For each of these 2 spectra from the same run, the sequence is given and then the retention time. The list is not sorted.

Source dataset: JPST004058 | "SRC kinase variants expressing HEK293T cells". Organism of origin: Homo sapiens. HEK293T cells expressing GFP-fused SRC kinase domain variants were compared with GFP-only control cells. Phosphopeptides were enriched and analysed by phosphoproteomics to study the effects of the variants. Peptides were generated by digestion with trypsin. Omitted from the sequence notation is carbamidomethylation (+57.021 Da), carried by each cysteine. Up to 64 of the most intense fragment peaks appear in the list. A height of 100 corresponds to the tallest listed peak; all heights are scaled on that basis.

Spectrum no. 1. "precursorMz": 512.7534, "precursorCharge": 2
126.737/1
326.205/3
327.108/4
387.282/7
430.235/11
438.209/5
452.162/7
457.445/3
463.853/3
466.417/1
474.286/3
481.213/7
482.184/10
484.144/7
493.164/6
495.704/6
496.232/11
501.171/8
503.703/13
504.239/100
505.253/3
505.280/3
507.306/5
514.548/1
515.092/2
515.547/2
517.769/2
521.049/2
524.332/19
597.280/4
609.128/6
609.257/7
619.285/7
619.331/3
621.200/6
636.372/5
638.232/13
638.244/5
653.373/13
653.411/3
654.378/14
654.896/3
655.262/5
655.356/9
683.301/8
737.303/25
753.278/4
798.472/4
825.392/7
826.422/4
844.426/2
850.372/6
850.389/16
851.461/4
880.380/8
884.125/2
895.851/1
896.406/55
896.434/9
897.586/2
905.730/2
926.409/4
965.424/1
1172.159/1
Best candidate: KY(ph)EHVIR (prob. 0.99)
Ions assigned: 484.144: b3-NH3, 501.171: b3, 504.239: prec-NH3++, 507.306: y4-NH3, 524.332: y4, 621.200: b4-NH3, 638.232: b4, 653.373: y5, 737.303: b5, 850.389: b6, 896.406: y6
tR = 10.4 min

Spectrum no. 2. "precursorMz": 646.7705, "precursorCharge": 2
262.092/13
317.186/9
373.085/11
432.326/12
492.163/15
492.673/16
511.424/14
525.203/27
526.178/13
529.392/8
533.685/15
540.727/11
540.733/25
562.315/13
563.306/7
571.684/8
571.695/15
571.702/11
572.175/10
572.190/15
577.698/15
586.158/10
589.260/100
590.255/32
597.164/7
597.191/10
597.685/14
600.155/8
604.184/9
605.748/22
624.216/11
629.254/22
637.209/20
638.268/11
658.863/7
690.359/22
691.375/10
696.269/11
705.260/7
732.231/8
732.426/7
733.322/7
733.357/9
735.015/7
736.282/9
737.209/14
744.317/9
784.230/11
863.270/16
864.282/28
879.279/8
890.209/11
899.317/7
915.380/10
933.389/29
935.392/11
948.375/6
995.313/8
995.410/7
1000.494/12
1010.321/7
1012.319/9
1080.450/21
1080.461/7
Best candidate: DPFY(ph)EMLAAR (prob. 0.99)
Ions assigned: 540.733: y8++, 589.260: y9++, 690.359: y6, 732.231: b5, 863.270: b6, 915.380: y7-H2O, 933.389: y7, 1080.461: y8
tR = 43.8 min